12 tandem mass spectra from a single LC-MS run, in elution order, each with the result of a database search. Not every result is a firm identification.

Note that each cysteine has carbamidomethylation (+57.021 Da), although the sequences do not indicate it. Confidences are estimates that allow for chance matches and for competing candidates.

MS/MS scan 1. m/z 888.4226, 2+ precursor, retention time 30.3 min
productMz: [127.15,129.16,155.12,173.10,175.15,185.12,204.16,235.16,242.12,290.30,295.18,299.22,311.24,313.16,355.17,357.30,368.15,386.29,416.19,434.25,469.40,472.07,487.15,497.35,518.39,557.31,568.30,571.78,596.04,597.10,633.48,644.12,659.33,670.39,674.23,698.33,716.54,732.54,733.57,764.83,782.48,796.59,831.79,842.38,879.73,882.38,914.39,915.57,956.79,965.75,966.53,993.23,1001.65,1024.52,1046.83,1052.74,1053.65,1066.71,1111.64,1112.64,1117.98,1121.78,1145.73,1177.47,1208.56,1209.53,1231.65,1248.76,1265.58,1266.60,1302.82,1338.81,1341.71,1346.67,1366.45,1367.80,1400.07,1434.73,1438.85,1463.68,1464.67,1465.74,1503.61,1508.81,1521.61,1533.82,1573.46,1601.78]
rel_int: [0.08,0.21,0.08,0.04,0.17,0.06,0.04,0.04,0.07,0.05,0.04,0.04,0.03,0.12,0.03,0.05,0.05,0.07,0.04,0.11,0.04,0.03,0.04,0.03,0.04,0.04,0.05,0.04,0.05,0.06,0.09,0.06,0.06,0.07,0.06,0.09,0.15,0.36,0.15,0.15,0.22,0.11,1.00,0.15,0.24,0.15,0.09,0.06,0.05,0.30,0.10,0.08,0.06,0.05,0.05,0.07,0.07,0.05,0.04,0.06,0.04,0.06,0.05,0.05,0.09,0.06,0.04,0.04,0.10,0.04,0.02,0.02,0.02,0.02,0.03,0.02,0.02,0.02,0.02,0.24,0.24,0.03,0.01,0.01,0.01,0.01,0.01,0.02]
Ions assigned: 175.15 [y1+] | 185.12 [b2+] | 290.30 [y2+] | 295.18 [b3-H2O+] | 313.16 [b3+] | 416.19 [y4-H2O+] | 434.25 [y4+] | 568.30 [b6+] | 633.48 [y12++] | 732.54 [y14++] | 796.59 [y15++] | 879.73 [parent-H2O++] | 1024.52 [y9+] | 1111.64 [y10+] | 1208.56 [y11+] | 1209.53 [y11+ 13C] | 1265.58 [y12+] | 1266.60 [y12+ 13C] | 1463.68 [y14+] | 1464.67 [y14+ 13C] | 1601.78 [b16+]
Top hit: [Delta:H(2)C(2)]-ASKPTGPSGSPWYGSDR
Confidence in the match: favoured, 70%

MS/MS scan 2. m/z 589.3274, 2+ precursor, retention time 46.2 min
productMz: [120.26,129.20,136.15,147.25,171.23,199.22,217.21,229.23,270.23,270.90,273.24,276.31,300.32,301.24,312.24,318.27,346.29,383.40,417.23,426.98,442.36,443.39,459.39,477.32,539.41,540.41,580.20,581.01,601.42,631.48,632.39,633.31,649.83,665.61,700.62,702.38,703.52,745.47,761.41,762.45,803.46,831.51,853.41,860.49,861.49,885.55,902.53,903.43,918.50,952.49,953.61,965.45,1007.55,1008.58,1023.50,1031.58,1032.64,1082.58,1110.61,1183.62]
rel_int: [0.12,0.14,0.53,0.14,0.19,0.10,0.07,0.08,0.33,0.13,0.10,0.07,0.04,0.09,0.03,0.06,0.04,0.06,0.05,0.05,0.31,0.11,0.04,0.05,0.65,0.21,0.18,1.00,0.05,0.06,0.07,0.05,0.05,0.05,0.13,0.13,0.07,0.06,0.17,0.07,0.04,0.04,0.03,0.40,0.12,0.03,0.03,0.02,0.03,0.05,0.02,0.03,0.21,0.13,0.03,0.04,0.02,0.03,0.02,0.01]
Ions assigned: 120.26 [immonium F] | 129.20 [y1-H2O+] | 147.25 [y1+] | 171.23 [b1+] | 273.24 [y5++] | 276.31 [y2+] | 300.32 [b2-H2O+] | 301.24 [b2-NH3+] | 318.27 [b2+] | 417.23 [b3+] | 580.20 [parent-H2O++] | 632.39 [y6+] | 633.31 [b5+] | 761.41 [y7+] | 762.45 [y7+ 13C] | 803.46 [b7+] | 860.49 [y8+] | 861.49 [y8+ 13C] | 885.55 [b8-NH3+] | 902.53 [b8+] | 903.43 [b8+ 13C] | 1007.55 [y9+] | 1008.58 [y9+ 13C] | 1031.58 [b9+] | 1032.64 [b9+ 13C]
Top hit: [Acetyl]-KFVESLGVEK
Confidence in the match: probable, 90%
Precursor mass error: +1.0 ppm; Explained intensity: 36%; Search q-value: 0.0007; Stretches of unproven order: L6-G7

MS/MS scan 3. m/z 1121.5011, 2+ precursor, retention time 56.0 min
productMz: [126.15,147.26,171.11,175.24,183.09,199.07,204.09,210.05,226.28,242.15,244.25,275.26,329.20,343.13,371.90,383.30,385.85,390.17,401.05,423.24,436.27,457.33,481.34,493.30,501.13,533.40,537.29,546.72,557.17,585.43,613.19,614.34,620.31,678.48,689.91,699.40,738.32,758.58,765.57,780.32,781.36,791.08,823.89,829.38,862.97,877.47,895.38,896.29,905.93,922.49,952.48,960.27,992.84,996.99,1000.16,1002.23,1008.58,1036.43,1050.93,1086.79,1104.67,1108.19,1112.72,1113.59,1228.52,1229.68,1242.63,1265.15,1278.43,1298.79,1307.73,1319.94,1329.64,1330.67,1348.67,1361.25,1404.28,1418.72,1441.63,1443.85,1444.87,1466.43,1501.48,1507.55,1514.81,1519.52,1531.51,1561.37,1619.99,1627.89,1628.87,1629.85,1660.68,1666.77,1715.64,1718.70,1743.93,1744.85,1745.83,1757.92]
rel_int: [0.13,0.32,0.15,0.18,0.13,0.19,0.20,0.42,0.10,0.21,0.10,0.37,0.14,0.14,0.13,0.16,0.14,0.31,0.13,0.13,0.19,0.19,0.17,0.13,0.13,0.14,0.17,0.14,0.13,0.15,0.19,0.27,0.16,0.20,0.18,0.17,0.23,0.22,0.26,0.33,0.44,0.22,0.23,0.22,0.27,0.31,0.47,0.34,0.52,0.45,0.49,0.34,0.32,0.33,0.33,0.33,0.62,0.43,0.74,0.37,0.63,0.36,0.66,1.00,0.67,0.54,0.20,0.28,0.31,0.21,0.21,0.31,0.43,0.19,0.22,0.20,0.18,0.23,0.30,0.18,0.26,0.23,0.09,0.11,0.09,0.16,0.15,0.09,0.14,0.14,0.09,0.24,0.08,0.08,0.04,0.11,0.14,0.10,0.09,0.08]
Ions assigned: 147.26 [y1+] | 171.11 [b2+] | 242.15 [b3+] | 275.26 [y3+] | 329.20 [b4+] | 390.17 [y4+] | 481.34 [b6-H2O+] | 537.29 [y5+] | 614.34 [b7+] | 780.32 [y8+] | 781.36 [b9-H2O+] | 895.38 [y9+] | 896.29 [y9+ 13C] | 1008.58 [y10+] | 1036.43 [y21++] | 1112.72 [parent-H2O++] | 1242.63 [y12+] | 1329.64 [y13+] | 1443.85 [y14+] | 1743.93 [y17+] | 1744.85 [y17+ 13C]
Top hit: GLASGLN[Deamidated]GQNSSM[Oxidation]IDGGEFDGAK
Confidence in the match: probable, 90%
Close rivals: GLASGLNGQN[Deamidated]SSM[Oxidation]IDGGEFDGAK - outside chance, 5%
Same sequence; the site is what is uncertain.
Precursor mass error: +0.9 ppm; Explained intensity: 26%; Stretches of unproven order: G1-L2, G5-L6, G8-Q9, S12-M13, G16-E18, G21-A22

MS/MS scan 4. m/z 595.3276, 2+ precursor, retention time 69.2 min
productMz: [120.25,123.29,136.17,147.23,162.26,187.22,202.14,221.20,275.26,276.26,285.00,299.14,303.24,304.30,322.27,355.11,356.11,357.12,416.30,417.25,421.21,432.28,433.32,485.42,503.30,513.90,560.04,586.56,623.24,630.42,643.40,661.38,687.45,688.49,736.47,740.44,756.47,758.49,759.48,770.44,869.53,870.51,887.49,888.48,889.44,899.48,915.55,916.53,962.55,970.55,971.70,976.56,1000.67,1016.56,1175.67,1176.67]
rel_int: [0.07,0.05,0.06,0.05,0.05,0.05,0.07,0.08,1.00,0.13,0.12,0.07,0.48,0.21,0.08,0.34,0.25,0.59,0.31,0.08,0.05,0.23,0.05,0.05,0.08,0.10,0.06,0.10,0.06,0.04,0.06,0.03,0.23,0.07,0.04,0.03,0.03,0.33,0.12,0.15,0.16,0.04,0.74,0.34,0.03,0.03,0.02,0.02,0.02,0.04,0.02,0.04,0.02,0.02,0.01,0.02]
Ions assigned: 136.17 [immonium Y] | 147.23 [y1+] | 162.26 [a1+] | 275.26 [a2+] | 303.24 [b2+] | 416.30 [y4+] | 417.25 [y4+ 13C] | 432.28 [b3+] | 433.32 [b3+ 13C] | 485.42 [b4-H2O+] | 503.30 [b4+] | 586.56 [parent-H2O++] | 630.42 [y6+] | 643.40 [b6-H2O+] | 661.38 [b6+] | 687.45 [y7+] | 688.49 [y7+ 13C] | 740.44 [y8-H2O+] | 756.47 [b7-H2O+] | 758.49 [y8+] | 759.48 [y8+ 13C] | 869.53 [y9-H2O+] | 887.49 [y9+] | 888.48 [y9+ 13C] | 1000.67 [y10+]
Top hit: [Delta:H(2)C(2)]-YLEAGTLPTAK
Confidence in the match: favoured, 80%

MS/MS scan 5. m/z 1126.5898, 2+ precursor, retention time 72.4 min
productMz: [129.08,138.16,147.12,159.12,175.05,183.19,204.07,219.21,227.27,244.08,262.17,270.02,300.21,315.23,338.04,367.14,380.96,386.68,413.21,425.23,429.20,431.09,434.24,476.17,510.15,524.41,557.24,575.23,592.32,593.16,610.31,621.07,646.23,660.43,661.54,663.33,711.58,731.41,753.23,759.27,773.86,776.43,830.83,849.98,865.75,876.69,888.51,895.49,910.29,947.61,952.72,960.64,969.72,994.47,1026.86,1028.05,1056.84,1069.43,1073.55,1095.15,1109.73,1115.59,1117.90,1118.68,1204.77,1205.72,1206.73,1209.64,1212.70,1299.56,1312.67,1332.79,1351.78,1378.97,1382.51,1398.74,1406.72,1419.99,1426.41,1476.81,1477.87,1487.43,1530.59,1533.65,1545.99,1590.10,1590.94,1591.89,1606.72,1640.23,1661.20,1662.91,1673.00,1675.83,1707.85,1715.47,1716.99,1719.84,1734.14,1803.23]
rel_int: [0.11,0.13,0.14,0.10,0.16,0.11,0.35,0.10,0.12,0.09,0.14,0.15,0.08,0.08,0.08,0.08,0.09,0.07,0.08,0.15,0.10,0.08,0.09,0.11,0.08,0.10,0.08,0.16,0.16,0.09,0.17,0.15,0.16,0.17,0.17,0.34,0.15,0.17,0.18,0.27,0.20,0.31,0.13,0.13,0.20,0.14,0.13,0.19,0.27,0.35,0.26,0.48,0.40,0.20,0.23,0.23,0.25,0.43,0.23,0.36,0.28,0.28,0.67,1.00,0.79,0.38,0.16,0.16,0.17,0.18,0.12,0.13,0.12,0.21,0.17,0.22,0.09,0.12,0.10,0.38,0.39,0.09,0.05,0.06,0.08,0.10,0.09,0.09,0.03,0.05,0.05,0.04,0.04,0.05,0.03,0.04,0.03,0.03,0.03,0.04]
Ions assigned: 159.12 [a2+] | 175.05 [y1+] | 262.17 [y2+] | 315.23 [b3+] | 425.23 [y3+] | 429.20 [b4+] | 524.41 [y4+] | 575.23 [b5-NH3+] | 592.32 [b5+] | 646.23 [b6-NH3+] | 663.33 [b6+] | 759.27 [b7-NH3+] | 776.43 [b7+] | 960.64 [y18-H2O++] | 969.72 [y18++] | 994.47 [y9+] | 1069.43 [y20++] | 1117.90 [parent-H2O++] | 1204.77 [y11+] | 1205.72 [y11+ 13C] | 1332.79 [y12+] | 1419.99 [y13+] | 1476.81 [y14+] | 1477.87 [y14+ 13C] | 1590.10 [y15+] | 1590.94 [y15+ 13C] | 1661.20 [y16+]
Top hit: N[Deamidated]AQNYAIGSKPLTAALNVYSR
Confidence in the match: favoured, 65%
Close rivals: NAQ[Deamidated]NYAIGSKPLTAALNVYSR - outside chance, 30%
Same sequence; the site is what is uncertain.

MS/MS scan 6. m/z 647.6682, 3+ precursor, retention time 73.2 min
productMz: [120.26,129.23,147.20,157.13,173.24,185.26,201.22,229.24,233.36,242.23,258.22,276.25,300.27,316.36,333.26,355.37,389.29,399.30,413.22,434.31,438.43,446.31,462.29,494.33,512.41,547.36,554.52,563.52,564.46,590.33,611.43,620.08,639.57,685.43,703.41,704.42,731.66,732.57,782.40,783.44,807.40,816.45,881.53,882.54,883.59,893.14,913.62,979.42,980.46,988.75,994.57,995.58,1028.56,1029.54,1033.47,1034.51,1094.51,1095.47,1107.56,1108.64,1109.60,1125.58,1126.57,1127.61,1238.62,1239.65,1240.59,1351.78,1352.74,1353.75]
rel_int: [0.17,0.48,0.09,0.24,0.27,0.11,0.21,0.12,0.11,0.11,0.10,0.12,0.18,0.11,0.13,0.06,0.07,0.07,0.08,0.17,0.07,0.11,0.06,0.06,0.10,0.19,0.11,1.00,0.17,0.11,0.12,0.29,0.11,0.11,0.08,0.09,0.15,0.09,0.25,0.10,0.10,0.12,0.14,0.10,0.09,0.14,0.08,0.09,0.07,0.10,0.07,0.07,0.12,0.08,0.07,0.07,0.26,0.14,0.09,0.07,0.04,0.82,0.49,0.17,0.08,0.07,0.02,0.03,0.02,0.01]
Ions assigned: 120.26 [immonium F] | 129.23 [a2+ or y1-H2O+] | 147.20 [y1+] | 157.13 [b2+] | 258.22 [b3+] | 399.30 [y3+] | 434.31 [a5+] | 462.29 [b5+] | 494.33 [y4-H2O+] | 512.41 [y4+] | 563.52 [y10++] | 590.33 [b6+] | 611.43 [y5+] | 620.08 [y11++] | 685.43 [b7-H2O+] | 703.41 [b7+] | 816.45 [b8+] | 893.14 [y16++] | 913.62 [b9+ or y8+] | 1028.56 [y9+ or b10+] | 1107.56 [y10-H2O+] | 1108.64 [y10-H2O+ 13C] | 1125.58 [y10+] | 1126.57 [y10+ 13C] | 1238.62 [y11+] | 1239.65 [y11+ 13C] | 1351.78 [y12+] | 1352.74 [y12+ 13C]
Top hit: GVTGFQILPN[Deamidated]GNMVLHDK
Confidence in the match: probable, 90%
Close rivals: GVTGFQILPNGN[Deamidated]MVLHDK - outside chance, 5%
Same sequence; the site is what is uncertain.
Precursor mass error: +0.1 ppm; Explained intensity: 53%; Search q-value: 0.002; Stretches of unproven order: G1-V2, G4-F5, P9-M13, H16-D17

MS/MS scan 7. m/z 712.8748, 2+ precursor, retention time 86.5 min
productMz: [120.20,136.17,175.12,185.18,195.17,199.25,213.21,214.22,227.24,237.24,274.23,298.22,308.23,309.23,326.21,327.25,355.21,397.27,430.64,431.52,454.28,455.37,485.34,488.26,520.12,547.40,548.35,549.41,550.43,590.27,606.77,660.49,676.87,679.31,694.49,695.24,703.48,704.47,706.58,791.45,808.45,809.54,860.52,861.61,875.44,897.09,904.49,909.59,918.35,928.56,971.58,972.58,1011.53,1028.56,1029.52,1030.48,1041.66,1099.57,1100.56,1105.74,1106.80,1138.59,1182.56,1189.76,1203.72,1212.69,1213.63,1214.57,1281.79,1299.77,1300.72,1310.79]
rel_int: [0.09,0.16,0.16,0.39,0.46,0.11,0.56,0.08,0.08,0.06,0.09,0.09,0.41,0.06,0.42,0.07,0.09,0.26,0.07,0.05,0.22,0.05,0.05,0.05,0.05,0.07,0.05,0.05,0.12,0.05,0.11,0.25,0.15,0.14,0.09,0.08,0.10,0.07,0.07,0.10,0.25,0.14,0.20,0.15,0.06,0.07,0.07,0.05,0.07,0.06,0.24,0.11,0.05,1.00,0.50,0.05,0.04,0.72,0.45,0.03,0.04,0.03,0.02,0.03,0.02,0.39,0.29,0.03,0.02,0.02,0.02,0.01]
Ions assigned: 136.17 [immonium Y] | 175.12 [y1+] | 185.18 [a2+] | 195.17 [b2-H2O+] | 213.21 [b2+] | 274.23 [y2+] | 298.22 [a3+] | 308.23 [b3-H2O+] | 326.21 [b3+] | 397.27 [b4+] | 454.28 [b5+] | 455.37 [b5+ 13C] | 550.43 [y4+ or y9++] | 606.77 [y10++] | 679.31 [y5+] | 791.45 [y6-NH3+] | 808.45 [y6+] | 809.54 [y6+ 13C] | 875.44 [b8+] | 971.58 [y7+] | 972.58 [y7+ 13C] | 1011.53 [y8-NH3+] | 1028.56 [y8+] | 1029.52 [y8+ 13C] | 1099.57 [y9+] | 1100.56 [y9+ 13C] | 1212.69 [y10+] | 1213.63 [y10+ 13C] | 1281.79 [y11-H2O+] | 1299.77 [y11+] | 1300.72 [y11+ 13C]
Top hit: [Delta:H(2)C(2)]-VSLAGYEEYIVR
Confidence in the match: probable, 85%
Precursor mass error: +0.2 ppm; Explained intensity: 73%; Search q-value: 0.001; Protein match: Ketol-acid reductoisomerase, chloroplastic (At3g58610, Q05758); Species: Arabidopsis thaliana; Stretches of unproven order: Y9-I10

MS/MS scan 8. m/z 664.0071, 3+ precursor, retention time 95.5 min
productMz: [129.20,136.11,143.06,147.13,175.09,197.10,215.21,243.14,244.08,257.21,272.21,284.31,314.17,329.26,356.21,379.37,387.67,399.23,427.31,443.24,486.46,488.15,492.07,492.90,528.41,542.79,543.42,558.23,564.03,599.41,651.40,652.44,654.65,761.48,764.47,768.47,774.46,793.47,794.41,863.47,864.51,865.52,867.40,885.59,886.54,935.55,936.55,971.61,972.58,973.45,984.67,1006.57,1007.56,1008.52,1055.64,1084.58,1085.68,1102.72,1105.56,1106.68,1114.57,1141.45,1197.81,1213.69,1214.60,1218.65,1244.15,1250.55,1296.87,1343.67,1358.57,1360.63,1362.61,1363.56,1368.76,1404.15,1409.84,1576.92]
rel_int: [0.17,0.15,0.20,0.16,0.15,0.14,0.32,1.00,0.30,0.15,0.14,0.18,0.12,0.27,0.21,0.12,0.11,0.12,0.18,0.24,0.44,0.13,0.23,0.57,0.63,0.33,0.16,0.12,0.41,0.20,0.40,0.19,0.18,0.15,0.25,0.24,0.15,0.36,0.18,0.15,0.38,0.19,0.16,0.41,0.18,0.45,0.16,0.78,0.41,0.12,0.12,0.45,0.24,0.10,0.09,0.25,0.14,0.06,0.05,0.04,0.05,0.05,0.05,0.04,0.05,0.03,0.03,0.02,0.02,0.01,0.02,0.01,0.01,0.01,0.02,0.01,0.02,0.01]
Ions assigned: 129.20 [b2++] | 136.11 [immonium Y] | 175.09 [y1+] | 257.21 [b2+] | 272.21 [y2+] | 314.17 [b3+] | 329.26 [y3+] | 379.37 [b8++] | 427.31 [b4+] | 443.24 [b9++] | 492.90 [b10++] | 528.41 [b5+ or b11++] | 564.03 [b12++] | 599.41 [b13++] | 793.47 [y7+] | 794.41 [y7+ 13C] | 864.51 [y8+] | 865.52 [y8+ 13C] | 867.40 [y18++ or b9-H2O+] | 885.59 [b9+] | 886.54 [b9+ 13C] | 935.55 [y9+] | 936.55 [y9+ 13C] | 984.67 [b10+] | 1006.57 [y10+] | 1007.56 [y10+ 13C] | 1055.64 [b11+] | 1105.56 [y11+] | 1106.68 [y11+ 13C] | 1197.81 [b13+] | 1368.76 [b15-NH3+]
Top hit: [Acetyl]-LTGITGGDQVAAAMGIYGPR
Confidence in the match: outside chance, 30%

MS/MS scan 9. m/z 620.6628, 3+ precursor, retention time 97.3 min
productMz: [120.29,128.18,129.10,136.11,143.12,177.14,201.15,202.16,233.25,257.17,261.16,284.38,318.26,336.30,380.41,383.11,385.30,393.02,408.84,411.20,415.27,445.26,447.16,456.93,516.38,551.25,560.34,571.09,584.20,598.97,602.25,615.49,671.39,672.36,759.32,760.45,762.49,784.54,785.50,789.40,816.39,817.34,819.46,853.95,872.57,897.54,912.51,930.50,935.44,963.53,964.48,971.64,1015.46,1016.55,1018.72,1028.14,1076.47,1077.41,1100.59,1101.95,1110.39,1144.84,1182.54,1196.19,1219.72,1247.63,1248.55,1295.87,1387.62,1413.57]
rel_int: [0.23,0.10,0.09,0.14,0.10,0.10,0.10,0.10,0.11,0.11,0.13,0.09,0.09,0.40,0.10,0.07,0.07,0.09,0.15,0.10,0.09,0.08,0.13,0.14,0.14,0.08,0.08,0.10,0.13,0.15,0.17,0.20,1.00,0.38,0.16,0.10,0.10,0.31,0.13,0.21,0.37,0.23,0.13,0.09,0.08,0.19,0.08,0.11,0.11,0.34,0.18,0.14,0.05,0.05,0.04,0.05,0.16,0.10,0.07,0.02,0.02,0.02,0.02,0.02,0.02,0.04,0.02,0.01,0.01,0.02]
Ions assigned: 201.15 [a1+] | 261.16 [y2+] | 336.30 [y6++] | 393.02 [y7++] | 408.84 [b8++] | 445.26 [y4+] | 447.16 [b3+] | 551.25 [y10++] | 560.34 [b4+] | 671.39 [y6+] | 672.36 [y6+ 13C] | 759.32 [b7+] | 784.54 [y7+] | 785.50 [y7+ 13C] | 816.39 [b8+ or y16++] | 897.54 [y8+] | 963.53 [b9+] | 964.48 [b9+ 13C] | 1076.47 [b10+] | 1077.41 [b10+ 13C]
Top hit: [Acetyl]-WAM[Oxidation]LGAAGFIIPEALNK
Confidence in the match: uncertain, 60%
Close rivals: [Acetyl]-W[Oxidation]AMLGAAGFIIPEALNK - outside chance, 30%
Same sequence; the site is what is uncertain.

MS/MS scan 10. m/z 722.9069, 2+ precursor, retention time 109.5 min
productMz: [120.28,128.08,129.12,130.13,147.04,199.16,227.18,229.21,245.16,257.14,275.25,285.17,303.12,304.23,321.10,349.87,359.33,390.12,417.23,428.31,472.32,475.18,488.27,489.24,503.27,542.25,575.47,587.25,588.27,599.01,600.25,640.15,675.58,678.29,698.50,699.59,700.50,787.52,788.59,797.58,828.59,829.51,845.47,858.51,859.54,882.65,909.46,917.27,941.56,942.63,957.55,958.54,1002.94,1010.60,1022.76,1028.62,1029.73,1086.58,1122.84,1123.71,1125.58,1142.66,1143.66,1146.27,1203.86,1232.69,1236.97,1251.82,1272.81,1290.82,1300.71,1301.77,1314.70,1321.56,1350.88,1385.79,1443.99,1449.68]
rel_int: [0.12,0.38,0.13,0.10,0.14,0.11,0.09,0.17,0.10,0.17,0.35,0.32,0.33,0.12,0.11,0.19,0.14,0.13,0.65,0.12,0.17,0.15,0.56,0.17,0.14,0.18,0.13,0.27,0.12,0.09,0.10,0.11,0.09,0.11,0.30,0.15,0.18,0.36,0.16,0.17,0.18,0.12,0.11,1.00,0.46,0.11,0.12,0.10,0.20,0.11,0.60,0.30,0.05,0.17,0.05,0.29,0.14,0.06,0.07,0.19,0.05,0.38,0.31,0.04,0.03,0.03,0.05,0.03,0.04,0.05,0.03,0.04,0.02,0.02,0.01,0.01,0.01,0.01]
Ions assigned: 128.08 [a1+] | 147.04 [y1+] | 229.21 [y2-NH3+] | 275.25 [a2+] | 285.17 [b2-H2O+] | 303.12 [b2+] | 349.87 [y6-H2O++] | 359.33 [y3+] | 417.23 [b3+] | 472.32 [y4+] | 488.27 [b4+] | 489.24 [b4+ 13C] | 587.25 [b5+ or y5+] | 787.52 [y7+] | 788.59 [y7+ 13C] | 858.51 [y8+] | 859.54 [y8+ 13C] | 957.55 [y9+] | 958.54 [y9+ 13C] | 1010.60 [y10-H2O+] | 1028.62 [y10+] | 1029.73 [y10+ 13C] | 1086.58 [b10+] | 1125.58 [y11-NH3+] | 1142.66 [y11+] | 1143.66 [y11+ 13C] | 1272.81 [y12-NH3+]
Top hit: [Acetyl]-LFNAVAAEDLIVK
Confidence in the match: favoured, 80%

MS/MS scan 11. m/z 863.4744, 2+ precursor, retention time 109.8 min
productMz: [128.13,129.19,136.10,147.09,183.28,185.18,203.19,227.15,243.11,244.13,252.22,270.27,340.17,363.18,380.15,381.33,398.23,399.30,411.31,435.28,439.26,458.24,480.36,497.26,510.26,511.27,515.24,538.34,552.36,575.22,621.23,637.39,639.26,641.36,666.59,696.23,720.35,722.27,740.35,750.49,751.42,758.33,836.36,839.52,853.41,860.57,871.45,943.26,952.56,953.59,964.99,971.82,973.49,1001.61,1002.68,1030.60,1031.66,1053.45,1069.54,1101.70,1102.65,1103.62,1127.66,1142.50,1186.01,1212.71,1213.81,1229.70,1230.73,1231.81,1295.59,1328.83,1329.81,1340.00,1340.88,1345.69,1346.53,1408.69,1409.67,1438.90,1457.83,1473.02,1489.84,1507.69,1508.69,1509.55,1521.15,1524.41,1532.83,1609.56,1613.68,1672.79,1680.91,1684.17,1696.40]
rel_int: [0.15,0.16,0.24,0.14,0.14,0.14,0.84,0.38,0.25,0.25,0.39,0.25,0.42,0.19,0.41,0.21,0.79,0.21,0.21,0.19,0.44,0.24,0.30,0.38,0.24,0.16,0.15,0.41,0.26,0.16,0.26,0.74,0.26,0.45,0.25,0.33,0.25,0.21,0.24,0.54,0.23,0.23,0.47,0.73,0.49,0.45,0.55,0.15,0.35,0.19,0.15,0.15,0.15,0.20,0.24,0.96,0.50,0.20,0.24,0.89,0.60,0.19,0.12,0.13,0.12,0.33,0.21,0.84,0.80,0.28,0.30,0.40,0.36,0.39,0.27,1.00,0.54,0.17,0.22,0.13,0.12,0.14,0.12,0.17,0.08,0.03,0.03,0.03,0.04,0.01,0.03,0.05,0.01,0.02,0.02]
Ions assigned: 128.13 [a1+] | 129.19 [y1-H2O+] | 147.09 [y1+] | 252.22 [b2-H2O+] | 270.27 [b2+] | 380.15 [b3-H2O+] | 398.23 [b3+] | 399.30 [b3+ 13C] | 480.36 [b4-NH3+] | 497.26 [b4+] | 860.57 [y8+] | 953.59 [b9+] | 973.49 [y9+] | 1030.60 [y10+] | 1031.66 [y10+ 13C] | 1101.70 [y11+] | 1102.65 [y11+ 13C] | 1229.70 [y12+] | 1230.73 [y12+ 13C] | 1328.83 [y13+] | 1329.81 [y13+ 13C] | 1438.90 [y14-H2O+ or a14+]
Top hit: [Acetyl]-LNQVQAGLSALEEALK
Confidence in the match: favoured, 80%

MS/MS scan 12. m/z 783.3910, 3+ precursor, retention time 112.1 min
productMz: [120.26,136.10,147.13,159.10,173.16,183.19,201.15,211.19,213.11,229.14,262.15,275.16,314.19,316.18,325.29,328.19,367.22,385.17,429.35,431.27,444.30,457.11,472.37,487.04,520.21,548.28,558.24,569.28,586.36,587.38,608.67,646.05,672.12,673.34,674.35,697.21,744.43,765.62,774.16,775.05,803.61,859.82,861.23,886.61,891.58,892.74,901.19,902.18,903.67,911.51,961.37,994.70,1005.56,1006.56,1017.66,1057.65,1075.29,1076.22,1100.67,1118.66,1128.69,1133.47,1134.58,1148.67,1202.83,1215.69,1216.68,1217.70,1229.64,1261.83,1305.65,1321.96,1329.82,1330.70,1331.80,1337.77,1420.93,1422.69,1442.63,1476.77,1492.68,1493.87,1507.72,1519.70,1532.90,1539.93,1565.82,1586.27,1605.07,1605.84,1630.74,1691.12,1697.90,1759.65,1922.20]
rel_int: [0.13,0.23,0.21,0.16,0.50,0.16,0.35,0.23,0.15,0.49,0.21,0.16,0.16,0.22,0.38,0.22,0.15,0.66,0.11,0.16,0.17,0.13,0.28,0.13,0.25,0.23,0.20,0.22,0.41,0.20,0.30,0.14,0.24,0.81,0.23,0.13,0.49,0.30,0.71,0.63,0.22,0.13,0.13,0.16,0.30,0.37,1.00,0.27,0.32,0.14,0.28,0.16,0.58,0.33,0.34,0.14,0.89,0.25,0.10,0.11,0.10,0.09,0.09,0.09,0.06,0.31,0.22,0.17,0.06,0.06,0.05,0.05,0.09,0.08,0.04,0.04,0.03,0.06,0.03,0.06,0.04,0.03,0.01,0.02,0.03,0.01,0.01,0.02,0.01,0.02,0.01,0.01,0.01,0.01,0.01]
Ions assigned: 120.26 [immonium F] | 136.10 [immonium Y] | 147.13 [y1+] | 201.15 [a2+] | 211.19 [b2-H2O+] | 229.14 [b2+] | 328.19 [b3+] | 367.22 [b4-H2O+] | 385.17 [b4+] | 548.28 [b5+] | 558.24 [y5-H2O+ or b11-H2O++] | 608.67 [y11++] | 673.34 [y6+] | 674.35 [y6+ 13C] | 744.43 [y7+] | 891.58 [y8+] | 901.19 [y17++] | 1005.56 [y9+] | 1006.56 [y9+ 13C] | 1100.67 [y10-H2O+] | 1118.66 [y10+] | 1133.47 [b11+] | 1215.69 [y11+] | 1216.68 [y11+ 13C] | 1329.82 [y12+] | 1330.70 [y12+ 13C] | 1476.77 [y13+]
Top hit: [Acetyl]-GEVGYPGGIFNPLNFAPTQEAK
Confidence in the match: probable, 85%
Precursor mass error: +1.2 ppm; Explained intensity: 42%; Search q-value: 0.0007; Stretches of unproven order: G1-E2, P6-I9, P17-A21

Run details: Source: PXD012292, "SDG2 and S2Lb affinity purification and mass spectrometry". The sample comes from Arabidopsis thaliana. Experimental condition: material: seedlings; time: 10 days old. The proteins underwent trypsin digestion. Mass spectrometer used: Orbitrap Fusion. Fragments were measured at unit resolution, so match them within 0.5 m/z.